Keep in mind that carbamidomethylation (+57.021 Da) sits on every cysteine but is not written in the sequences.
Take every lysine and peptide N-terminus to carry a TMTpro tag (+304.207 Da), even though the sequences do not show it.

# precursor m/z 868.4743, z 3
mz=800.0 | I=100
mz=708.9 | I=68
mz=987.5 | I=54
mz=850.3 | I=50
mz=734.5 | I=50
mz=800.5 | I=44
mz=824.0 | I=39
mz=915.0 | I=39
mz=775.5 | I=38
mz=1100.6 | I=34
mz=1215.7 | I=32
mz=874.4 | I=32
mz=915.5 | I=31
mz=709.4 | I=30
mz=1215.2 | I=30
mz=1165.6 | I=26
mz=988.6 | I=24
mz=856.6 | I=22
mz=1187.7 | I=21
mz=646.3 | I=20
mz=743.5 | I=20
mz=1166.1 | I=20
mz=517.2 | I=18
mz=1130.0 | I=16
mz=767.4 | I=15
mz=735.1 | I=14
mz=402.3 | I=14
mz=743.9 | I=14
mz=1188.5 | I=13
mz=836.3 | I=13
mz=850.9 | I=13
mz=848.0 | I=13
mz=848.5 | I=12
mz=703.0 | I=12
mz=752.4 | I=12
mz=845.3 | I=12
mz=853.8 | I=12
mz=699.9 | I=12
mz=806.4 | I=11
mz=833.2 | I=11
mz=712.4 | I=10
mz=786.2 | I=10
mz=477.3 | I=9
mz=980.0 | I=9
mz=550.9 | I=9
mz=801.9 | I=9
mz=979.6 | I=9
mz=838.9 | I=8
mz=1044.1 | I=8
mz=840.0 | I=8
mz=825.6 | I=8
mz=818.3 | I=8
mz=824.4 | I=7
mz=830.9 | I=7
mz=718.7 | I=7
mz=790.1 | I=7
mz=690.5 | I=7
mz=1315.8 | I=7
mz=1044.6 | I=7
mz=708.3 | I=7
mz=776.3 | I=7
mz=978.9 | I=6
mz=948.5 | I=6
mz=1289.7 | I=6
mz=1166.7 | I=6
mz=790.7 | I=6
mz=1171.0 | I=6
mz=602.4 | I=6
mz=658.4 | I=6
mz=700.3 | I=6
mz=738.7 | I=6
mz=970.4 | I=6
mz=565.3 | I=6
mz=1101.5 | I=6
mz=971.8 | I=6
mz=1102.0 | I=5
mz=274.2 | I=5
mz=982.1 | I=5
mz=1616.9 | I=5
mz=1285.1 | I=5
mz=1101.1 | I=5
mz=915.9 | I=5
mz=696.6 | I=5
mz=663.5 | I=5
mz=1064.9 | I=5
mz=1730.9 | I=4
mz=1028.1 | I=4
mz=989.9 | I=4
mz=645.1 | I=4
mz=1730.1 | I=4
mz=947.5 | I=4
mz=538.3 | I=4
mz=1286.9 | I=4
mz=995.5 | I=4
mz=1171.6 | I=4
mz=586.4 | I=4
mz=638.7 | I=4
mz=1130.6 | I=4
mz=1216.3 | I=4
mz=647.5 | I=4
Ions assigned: 274.2 y2, 402.3 y4, 477.3 b5++, 517.2 y5, 550.9 y10++, 565.3 b2, 645.1 y12++, 646.3 y6, 708.9 y13++, 743.5 b10-H2O++ or y14-H2O++, 752.4 y14++ or b10++, 775.5 y7, 776.3 y7 iso1, 800.0 b11-H2O++, 806.4 b4, 856.6 b12-H2O++, 874.4 y8, 915.0 b13++, 980.0 b14++, 987.5 y9, 988.6 y9 iso1, 1044.1 b15++, 1100.6 y10 or b6, 1130.0 b17++, 1165.6 b18++, 1187.7 b7 or y11, 1215.2 b19++, 1315.8 b8, 1616.9 b11, 1730.1 b12, 1730.9 b12 iso1
Proposed peptide: LFLQFFSQTSLIVEEDGAVR (prob. 99%)
Mods: only the fixed ones
Calculated monoisotopic mass: 2602.3967 Da
Precursor error: +1.7 ppm
Matched intensity: 48%
Bonds covered: 15 of 19
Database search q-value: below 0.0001
From protein: Acetyltransferase, GNAT family (KY5_2285, A0A291Q735)
Position in protein: 43-62
Order not fixed by the main ion series: L1-F2, L3-Q4, F6-S7, T9-S10

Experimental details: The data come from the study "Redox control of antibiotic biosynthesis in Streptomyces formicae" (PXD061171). Sample species: Streptomyces formicae. Proteolytic enzyme: trypsin. MS2 spectra: CID, acquired on Orbitrap Eclipse. Low-resolution MS/MS; allow 0.5 m/z on fragment masses.